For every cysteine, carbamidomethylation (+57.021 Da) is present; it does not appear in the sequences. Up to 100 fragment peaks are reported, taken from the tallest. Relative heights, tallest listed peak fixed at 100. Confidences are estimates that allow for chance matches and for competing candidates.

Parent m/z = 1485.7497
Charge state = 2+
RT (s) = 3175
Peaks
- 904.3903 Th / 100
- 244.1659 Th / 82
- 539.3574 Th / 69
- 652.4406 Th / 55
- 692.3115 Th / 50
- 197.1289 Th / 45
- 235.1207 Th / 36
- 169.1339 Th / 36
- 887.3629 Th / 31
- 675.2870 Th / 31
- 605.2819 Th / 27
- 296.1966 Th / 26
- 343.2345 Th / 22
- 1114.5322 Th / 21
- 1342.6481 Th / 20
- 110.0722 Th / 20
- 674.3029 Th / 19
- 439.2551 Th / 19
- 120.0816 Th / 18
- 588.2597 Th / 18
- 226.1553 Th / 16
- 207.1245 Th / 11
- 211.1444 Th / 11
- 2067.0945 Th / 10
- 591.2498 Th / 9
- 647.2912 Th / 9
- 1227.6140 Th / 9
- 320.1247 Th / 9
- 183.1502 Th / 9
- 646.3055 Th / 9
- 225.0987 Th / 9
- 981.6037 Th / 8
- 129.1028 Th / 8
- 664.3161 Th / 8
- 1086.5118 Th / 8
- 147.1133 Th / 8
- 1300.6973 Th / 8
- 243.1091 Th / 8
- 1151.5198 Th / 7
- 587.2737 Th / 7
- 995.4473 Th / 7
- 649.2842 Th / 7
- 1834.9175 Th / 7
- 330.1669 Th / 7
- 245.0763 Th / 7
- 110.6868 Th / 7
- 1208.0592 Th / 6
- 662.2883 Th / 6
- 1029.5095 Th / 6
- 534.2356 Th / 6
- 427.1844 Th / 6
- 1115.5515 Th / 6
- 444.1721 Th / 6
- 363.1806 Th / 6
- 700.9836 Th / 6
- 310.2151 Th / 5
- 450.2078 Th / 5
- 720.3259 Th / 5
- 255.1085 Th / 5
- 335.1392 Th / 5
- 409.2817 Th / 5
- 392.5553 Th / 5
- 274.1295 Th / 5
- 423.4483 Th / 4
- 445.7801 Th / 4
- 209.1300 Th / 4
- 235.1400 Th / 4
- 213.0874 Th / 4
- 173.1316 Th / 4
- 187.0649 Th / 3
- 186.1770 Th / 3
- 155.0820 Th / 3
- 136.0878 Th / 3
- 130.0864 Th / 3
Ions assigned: y1 = 147.1133, y2 = 244.1659, y3 = 343.2345, y5 = 539.3574, y6 = 652.4406, y9 = 981.6037, y19 = 2067.0945, b3 = 243.1091, b7 = 605.2819, b8 = 692.3115, b10 = 904.3903, b12 = 1114.5322, b13 = 1227.6140, b14 = 1342.6481, b20 2+ = 995.4473, y1-H2O = 129.1028, y1-NH3 = 130.0864, y2-H2O = 226.1553, b3-H2O = 225.0987, b6-H2O = 450.2078, b7-H2O = 587.2737, b7-NH3 = 588.2597, b8-H2O = 674.3029, b8-NH3 = 675.2870, b10-NH3 = 887.3629, b23-NH3 2+ = 1151.5198, b24-NH3 2+ = 1208.0592, a8 = 664.3161, internal GP = 155.0820, internal PV-CO = 169.1339, internal PL-CO = 183.1502, internal PV = 197.1289, internal PH-CO = 207.1245, internal PL = 211.1444, internal PD = 213.0874, internal PH = 235.1207, internal DE = 245.0763, internal PVV = 296.1966, internal LPV = 310.2151, internal FGD = 320.1247, internal DLT = 330.1669, internal AGPH = 363.1806, internal LPVV = 409.2817, internal DPLL = 439.2551, internal DEQA = 444.1721, internal PHSPD = 534.2356, imm H = 110.0722, imm F = 120.0816
Top candidate: NGAAGPHSPDPLLDEQAFGDLTDLPVVPK
Reliability: very strong
Mods: none
Formula: C132H204N34O44
Calculated mass: 2969.4771 Da
Precursor error: +2.6 ppm
Observed mass: 2969.485 Da
Order taken from the database: N1-A3, A4-H7, P9-D10, P11-L12, E15-D20, L21-D23, P25-V26

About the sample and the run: organism=Homo sapiens. The peptides come from proteins digested with trypsin. Fragmentation: HCD.